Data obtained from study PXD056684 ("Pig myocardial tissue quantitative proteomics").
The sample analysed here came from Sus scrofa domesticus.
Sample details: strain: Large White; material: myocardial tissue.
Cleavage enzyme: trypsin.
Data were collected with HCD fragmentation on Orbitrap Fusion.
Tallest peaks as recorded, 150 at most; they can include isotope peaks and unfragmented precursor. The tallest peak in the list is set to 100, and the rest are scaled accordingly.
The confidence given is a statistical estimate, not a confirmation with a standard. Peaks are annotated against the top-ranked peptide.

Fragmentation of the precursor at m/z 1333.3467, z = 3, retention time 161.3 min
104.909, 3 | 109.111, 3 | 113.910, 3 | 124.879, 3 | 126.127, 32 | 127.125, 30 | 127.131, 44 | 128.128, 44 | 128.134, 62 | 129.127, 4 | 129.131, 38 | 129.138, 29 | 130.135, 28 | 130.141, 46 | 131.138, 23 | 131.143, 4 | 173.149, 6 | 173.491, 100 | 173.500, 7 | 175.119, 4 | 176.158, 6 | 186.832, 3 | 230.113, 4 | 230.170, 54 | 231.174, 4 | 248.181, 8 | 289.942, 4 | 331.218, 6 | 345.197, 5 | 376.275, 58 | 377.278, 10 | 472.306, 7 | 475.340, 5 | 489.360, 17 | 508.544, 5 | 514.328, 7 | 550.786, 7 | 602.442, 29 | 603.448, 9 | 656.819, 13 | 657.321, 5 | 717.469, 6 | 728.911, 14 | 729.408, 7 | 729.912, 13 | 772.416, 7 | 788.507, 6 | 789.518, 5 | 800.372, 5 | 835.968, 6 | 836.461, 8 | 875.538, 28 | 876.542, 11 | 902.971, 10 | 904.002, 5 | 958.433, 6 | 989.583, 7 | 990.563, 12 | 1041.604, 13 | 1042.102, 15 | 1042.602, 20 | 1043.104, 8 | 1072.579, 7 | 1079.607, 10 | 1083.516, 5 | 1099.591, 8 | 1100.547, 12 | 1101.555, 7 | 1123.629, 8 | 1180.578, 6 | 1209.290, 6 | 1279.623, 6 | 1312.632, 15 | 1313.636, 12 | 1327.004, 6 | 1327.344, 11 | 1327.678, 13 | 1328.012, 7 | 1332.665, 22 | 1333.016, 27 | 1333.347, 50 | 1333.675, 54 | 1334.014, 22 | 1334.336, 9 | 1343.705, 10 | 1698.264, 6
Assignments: tag reporter (126.13) | tag reporter (127.13) | tag reporter (127.13) | tag reporter (128.13) | tag reporter (128.13) | tag reporter (129.13) | tag reporter (129.13) | tag reporter (129.14) | tag reporter (130.14) | tag reporter (130.14) | tag reporter (131.14) | tag reporter (131.14) | tag ion (230.17) | tag ion iso1 (231.17) | y1 (376.28) | y1 iso1 (377.28) | y2 (489.36) | b2 (514.33) | b7(2+) (550.79) | y3 (602.44) | y3 iso1 (603.45) | b9(2+) (656.82) | b9(2+) iso1 (657.32) | y4 (717.47) | b4 (772.42) | y5 (788.51) | b12(2+) (800.37) | y6 (875.54) | y6 iso1 (876.54) | y7 (989.58) | b7-NH3 (1083.52) | b7 (1100.55) | b7 iso1 (1101.56) | b8-NH3 (1180.58) | b9 (1312.63) | b9 iso1 (1313.64) | prec(3+) (1333.35) | prec(3+) iso1 (1333.68) | prec(3+) iso2 (1334.01) | y21(2+) (1343.71)
Best match: [TMT6plex]-QREEQAEPDGTEDADK[TMT6plex]SAYLM[Oxidation]GLNSADLLK[TMT6plex]
Match confidence: highly likely, 90%
Chemical formula: C161[13C]12H280N41[15N]3O61S; Calculated mass: 3997.0195 Da; Mass error: -0.3 ppm; Explained intensity: 65%; Observed mass: 3997.018 Da; Order not fixed by the main ion series: Q1-R2, Q5-E7, P8-D9, G10-E12, D13-L23